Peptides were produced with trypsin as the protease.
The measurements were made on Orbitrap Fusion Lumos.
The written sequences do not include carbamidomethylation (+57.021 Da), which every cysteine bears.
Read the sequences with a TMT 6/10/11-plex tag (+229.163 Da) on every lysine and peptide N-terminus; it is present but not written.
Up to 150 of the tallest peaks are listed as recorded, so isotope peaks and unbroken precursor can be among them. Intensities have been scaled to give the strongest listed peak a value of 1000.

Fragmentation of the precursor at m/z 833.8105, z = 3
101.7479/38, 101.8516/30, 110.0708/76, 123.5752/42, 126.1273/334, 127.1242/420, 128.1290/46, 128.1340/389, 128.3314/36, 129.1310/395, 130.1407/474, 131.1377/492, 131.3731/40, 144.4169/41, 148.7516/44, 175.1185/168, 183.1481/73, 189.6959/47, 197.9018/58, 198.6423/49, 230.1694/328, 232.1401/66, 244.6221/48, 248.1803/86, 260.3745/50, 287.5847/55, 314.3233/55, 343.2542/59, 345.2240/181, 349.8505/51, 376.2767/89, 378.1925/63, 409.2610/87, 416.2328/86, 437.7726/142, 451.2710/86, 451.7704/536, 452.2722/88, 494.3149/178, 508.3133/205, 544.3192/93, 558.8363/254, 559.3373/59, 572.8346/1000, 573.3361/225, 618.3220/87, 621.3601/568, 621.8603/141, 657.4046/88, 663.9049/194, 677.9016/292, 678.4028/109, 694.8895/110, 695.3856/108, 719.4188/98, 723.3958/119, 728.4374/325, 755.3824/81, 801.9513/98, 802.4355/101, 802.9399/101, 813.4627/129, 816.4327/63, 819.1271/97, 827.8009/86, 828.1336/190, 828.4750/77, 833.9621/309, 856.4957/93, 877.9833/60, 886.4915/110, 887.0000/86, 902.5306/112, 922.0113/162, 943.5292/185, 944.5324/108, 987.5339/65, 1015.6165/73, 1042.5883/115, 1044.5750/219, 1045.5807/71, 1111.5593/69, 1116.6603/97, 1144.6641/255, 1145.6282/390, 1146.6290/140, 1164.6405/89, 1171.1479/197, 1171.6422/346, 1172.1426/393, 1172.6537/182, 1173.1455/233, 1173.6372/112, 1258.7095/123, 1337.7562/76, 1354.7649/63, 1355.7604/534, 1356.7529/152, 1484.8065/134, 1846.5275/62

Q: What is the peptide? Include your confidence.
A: GEKEIEPITTSQALQIAGR (confident)

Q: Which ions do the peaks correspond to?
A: 175.12 is y1, 232.14 is y2, 544.32 is y5, 657.40 is y6, 728.44 is y7, 856.50 is y8, 943.53 is y9, 1044.58 is y10, 1145.63 is y11, 1258.71 is y12, 1355.76 is y13, 1484.81 is y14, 416.23 is b2, 902.53 is b4, 451.77 is b4 2+, 1015.62 is b5, 508.31 is b5 2+, 1144.66 is b6, 572.83 is b6 2+, 621.36 is b7 2+, 677.90 is b8 2+, 886.49 is b12 2+, 922.01 is b13 2+, 1042.59 is b15 2+, 1337.76 is b8-NH3, 719.42 is b9-H2O 2+, 813.46 is b11-H2O 2+, 877.98 is b12-NH3 2+, 1116.66 is a6, 827.80 is parent-H2O 3+, 828.13 is parent-NH3 3+, 230.17 is cleaved tag, 126.13 is tag reporter, 127.12 is tag reporter, 128.13 is tag reporter, 128.13 is tag reporter, 129.13 is tag reporter, 130.14 is tag reporter, 131.14 is tag reporter, 452.27 is b4 2+ isotope, 573.34 is b6 2+ isotope, 621.86 is b7 2+ isotope, 678.40 is b8 2+ isotope, 828.48 is parent-NH3 3+ isotope, 887.00 is b12 2+ isotope, 944.53 is y9 isotope, 1045.58 is y10 isotope, 1146.63 is y11 isotope, 1356.75 is y13 isotope

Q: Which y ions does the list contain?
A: y1, y2, y5, y6, y7, y8, y9, y10, y11, y12, y13 and y14.

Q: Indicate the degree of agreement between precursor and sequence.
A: m/z (calc) = 833.8109; error = -0.5 ppm.

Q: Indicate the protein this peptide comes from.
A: ATP-dependent RNA helicase SUPV3L1, mitochondrial (SUPV3L1, A0ABI7Y7G0), residues 455 to 473.